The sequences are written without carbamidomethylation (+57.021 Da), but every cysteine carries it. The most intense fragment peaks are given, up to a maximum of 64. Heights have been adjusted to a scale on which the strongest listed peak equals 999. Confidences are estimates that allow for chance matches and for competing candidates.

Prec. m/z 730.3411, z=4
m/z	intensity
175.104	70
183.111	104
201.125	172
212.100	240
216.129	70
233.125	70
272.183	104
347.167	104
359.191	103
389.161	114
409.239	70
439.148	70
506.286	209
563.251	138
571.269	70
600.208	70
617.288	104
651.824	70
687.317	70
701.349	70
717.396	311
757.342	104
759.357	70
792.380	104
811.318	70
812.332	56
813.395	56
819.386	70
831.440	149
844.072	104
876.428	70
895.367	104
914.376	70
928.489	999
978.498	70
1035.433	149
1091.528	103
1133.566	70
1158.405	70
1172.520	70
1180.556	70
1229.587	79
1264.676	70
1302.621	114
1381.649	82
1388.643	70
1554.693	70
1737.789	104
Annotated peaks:
y8 928.489
y4 506.286
a2 201.125
y11 1302.621
y24(3+) 844.072
y6(2+) 359.191
y9 1091.528
b6-H2O 600.208
y11(2+) 651.824
y14(2+) 819.386
Candidate sequences:
1. EVCGGDLHGPTGTFTSPNYPNPNPHPR [90%]
Chemical formula: C126H184N38O41S
Intensity explained: 36%
Bond coverage: 7 of 26
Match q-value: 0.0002
Protein match: Cubilin (Cubn, Q9JLB4)
Location: 2450-2476
Neutral mass: 2917.335 Da
Order not fixed by the main ion series: E1-C3, G4-T13, F14-S16, P17-N18, P20-N21, P22-N23, P24-R27

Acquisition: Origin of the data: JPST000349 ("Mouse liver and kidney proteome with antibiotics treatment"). Source species: Mus musculus. Sample conditions: material: kidney. The proteins were cleaved with trypsin. Acquisition instrument: TripleTOF 5600.